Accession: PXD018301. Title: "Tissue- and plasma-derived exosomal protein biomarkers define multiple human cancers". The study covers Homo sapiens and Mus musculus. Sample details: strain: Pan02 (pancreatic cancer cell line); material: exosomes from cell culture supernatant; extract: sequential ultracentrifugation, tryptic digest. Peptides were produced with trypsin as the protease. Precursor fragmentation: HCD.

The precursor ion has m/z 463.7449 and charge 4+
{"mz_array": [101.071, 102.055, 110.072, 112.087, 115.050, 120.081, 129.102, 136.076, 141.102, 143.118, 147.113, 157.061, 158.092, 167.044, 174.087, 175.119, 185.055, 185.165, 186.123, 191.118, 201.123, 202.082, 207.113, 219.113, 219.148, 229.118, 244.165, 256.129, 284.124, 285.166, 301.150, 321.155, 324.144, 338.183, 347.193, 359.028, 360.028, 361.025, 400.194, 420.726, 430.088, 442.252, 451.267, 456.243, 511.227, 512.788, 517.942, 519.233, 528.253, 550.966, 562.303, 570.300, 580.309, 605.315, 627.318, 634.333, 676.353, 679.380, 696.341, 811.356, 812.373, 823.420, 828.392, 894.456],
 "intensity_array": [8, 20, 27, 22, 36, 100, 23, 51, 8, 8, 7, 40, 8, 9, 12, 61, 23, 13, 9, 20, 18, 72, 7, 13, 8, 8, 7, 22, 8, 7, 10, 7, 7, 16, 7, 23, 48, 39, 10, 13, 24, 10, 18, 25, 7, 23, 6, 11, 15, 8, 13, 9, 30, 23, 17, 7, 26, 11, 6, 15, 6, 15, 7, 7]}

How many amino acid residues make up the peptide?
Peptide length = 15 residues.

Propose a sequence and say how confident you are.
SNVQRQDIAFAYQRR, 99%

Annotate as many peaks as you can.
101.071: imm(Q); 112.087: imm(R-NH3); 120.081: imm(F); 136.076: imm(Y); 158.092: y1-NH3; 174.087: a2; 175.119: y1; 185.055: b2-NH3; 191.118: int AF-CO; 201.123: int DI-CO; 202.082: b2; 219.113: int AF; 229.118: int DI; 284.124: b3-NH3; 285.166: int QR; 301.150: b3; 347.193: y5++; 400.194: int RQD; 420.726: y6++; 442.252: y3-NH3; 456.243: y7++; 512.788: y8++; 517.942: y12+++; 528.253: int QRQD; 550.966: y13+++; 570.300: y9++; 605.315: y4-NH3; 634.333: y10++; 676.353: y5-NH3; 696.341: b6-NH3; 823.420: y6-NH3; 828.392: b7; 894.456: y7-NH3

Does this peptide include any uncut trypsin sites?
2 (after R5 and R14).

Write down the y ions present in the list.
y1, y5, y6, y7, y8, y9, y10, y12 and y13.

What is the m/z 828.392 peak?
m/z 828.392 is identified as b7, representing the first 7 residues (SNVQRQD), charge 1+.